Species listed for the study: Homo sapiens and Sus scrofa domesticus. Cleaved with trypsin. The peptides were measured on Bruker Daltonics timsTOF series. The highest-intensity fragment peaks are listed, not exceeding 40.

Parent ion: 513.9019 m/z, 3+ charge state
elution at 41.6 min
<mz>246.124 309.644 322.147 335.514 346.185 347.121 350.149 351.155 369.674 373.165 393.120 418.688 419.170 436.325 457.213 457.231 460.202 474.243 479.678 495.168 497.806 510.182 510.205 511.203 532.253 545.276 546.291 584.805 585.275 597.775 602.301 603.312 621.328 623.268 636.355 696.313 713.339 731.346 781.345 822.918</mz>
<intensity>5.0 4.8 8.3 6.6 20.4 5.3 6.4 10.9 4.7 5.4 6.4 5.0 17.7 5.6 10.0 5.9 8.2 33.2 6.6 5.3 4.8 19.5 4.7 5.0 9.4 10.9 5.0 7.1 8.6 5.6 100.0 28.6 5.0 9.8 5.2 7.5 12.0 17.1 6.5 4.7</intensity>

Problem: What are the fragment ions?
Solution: 346.185 = y3, 347.121 = int. WC[Carbamidomethyl], 350.149 = b2, 457.213 = y4-NH3, 460.202 = int. WC[Carbamidomethyl]L, 474.243 = y4, 510.182 = b3, 545.276 = y5, 585.275 = y6-NH3, 602.301 = y6, 623.268 = b4, 713.339 = y7-H2O, 731.346 = y7

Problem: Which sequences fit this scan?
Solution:
  YWC[Carbamidomethyl]LWEGAQNGR (0.99)

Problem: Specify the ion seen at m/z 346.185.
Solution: m/z 346.185, ion y3, the last 3 residues (NGR), charge 1+.

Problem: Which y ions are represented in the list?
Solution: y3, y4, y5, y6 and y7.